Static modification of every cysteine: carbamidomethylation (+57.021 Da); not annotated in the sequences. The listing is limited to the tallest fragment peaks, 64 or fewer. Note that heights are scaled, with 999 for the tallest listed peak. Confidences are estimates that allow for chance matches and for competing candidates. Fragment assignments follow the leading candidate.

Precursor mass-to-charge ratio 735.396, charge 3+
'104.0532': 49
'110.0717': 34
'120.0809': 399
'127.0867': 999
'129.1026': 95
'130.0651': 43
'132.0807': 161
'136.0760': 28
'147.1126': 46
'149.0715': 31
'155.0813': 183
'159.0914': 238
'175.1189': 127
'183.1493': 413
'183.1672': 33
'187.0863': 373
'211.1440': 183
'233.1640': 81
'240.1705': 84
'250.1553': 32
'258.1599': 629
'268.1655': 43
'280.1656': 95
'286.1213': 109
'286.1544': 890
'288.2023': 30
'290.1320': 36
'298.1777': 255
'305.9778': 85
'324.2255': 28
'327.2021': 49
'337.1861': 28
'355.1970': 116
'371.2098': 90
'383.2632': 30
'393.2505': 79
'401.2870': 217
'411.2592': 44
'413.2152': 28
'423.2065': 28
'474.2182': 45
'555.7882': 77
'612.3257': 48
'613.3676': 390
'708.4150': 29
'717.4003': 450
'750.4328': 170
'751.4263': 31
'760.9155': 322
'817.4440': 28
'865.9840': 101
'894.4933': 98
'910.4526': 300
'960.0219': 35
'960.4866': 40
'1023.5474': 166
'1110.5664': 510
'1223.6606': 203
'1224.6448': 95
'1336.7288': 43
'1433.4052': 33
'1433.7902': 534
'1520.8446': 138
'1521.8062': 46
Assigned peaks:
- 175.12: y1
- 288.20: y2
- 401.29: y3
- 613.37: y5
- 750.43: y6
- 910.45: y7
- 1023.55: y8
- 1110.57: y9
- 555.79: y9++
- 1223.66: y10
- 612.33: y10++
- 1336.73: y11
- 1433.79: y12
- 717.40: y12++
- 1520.84: y13
- 760.92: y13++
- 817.44: y14++
- 865.98: y15++
- 894.49: y16++
- 960.02: y17++
- 286.15: b2
- 474.22: b4
- 298.18: y5-H2O++
- 258.16: a2
- 127.09: internal GP-CO
- 155.08: internal GP
- 183.15: internal PI-CO
- 211.14: internal PI
- 268.17: internal GPI
- 286.12: internal MGP
- 324.23: internal PLL
- 355.20: internal GPIS
- 411.26: internal ISPL
- 104.05: imm(M)
- 110.07: imm(H)
- 159.09: imm(W)
Assignment: VWMGPISPLLSLCHPDIIR
Conf.: 0.99
Mods: only the fixed ones; Calculated mass: 2203.1646 Da; Explained intensity: 79%; Bond coverage: 16 of 18; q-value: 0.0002; Protein: Cytochrome P450 4F2 (CYP4F2, P78329); Position in protein: 90-108; Order not fixed by the main ion series: V1-W2, P15-D16

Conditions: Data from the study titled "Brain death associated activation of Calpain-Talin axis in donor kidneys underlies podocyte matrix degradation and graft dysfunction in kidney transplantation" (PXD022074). Sample species: Homo sapiens. Conditions of this sample: run type: fraction series; material: kidney cortex biopsy, pooled; fraction: gel slice 13. The protease here was trypsin. MS used: Q Exactive HF.